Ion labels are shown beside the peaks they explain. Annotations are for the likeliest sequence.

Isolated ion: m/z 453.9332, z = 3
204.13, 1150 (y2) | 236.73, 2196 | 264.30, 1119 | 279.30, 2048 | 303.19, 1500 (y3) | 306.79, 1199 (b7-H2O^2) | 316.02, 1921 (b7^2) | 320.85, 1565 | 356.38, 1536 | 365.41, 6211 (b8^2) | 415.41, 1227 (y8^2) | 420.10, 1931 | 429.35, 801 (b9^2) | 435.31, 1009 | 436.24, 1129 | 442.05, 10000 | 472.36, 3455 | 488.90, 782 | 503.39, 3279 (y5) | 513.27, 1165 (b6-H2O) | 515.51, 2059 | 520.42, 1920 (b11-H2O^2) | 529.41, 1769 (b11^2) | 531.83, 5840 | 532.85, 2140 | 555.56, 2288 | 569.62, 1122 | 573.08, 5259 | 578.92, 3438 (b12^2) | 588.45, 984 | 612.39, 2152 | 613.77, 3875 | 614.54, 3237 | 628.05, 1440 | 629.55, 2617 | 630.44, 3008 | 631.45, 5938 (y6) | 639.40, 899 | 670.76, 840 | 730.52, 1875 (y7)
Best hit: TGTIGTVVQSIVGK, secure, 99%
PTMs: none
Elemental formula: C59H106N16O20
Theoretical neutral mass: 1358.7769 Da
Precursor mass error: +0.6 ppm
Intensity explained: 34%
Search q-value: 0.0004
Observed mass: 1358.778 Da

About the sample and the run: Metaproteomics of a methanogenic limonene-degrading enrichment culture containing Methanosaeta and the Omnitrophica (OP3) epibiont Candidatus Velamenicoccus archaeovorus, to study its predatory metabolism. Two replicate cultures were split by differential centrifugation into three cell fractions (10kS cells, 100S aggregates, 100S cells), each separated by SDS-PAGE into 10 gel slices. The sample: run type: fraction series; organism: Methanosaeta and Candidatus Velamenicoccus archaeovorus (enrichment culture); material: cells; medium: methanogenic medium with limonene as carbon source; fraction: gel slice 10. Digestion of the proteins employed trypsin. Setup: LTQ Orbitrap Velos, CID. Fragment m/z values are accurate only to about 0.5.